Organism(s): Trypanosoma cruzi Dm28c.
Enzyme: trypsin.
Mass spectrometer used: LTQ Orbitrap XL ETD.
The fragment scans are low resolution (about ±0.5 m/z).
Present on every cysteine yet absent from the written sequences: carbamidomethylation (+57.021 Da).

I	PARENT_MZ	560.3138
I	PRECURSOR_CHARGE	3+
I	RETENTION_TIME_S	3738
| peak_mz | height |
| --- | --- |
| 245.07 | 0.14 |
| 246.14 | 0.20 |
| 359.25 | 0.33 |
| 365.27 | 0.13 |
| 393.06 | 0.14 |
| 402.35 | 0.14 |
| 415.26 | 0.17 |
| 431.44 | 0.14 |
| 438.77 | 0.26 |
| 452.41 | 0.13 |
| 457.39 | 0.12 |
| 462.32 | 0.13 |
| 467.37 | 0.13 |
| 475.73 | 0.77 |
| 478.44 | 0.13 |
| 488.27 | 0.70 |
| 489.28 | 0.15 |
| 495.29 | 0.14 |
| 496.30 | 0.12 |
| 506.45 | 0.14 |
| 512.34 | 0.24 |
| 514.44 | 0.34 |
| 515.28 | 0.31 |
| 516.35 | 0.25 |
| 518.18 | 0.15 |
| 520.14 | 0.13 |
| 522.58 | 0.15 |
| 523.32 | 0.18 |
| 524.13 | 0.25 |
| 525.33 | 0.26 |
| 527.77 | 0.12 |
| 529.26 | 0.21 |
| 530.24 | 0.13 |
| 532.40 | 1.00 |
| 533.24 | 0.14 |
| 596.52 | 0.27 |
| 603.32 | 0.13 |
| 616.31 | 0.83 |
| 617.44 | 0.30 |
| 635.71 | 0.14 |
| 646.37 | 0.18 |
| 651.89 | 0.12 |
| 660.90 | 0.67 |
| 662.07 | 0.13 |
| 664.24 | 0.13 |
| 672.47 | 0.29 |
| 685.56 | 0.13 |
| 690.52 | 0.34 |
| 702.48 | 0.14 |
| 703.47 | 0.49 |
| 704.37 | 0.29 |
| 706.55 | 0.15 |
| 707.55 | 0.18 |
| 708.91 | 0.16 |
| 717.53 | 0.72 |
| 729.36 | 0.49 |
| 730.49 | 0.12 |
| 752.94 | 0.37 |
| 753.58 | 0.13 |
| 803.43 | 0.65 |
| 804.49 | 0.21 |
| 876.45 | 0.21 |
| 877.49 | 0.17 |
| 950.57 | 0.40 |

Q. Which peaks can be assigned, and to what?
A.
- y2, 246.14
- y3, 359.25
- y4, 488.27
- y5, 616.31
- y6, 729.36
- y7, 876.45
- y7^2+, 438.77
- y8^2+, 495.29
- b5, 603.32
- b7, 803.43
- b7^2+, 402.35
- b8, 950.57
- b8^2+, 475.73
- b9^2+, 532.40
- b10^2+, 596.52
- b11^2+, 660.90
- b12^2+, 717.53
- b13^2+, 752.94
- y4 M+1, 489.28
- y5 M+1, 617.44
- y6 M+1, 730.49
- b7 M+1, 804.49

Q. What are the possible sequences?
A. {"RVSPYSIFLQELAR": "very high, 99%"}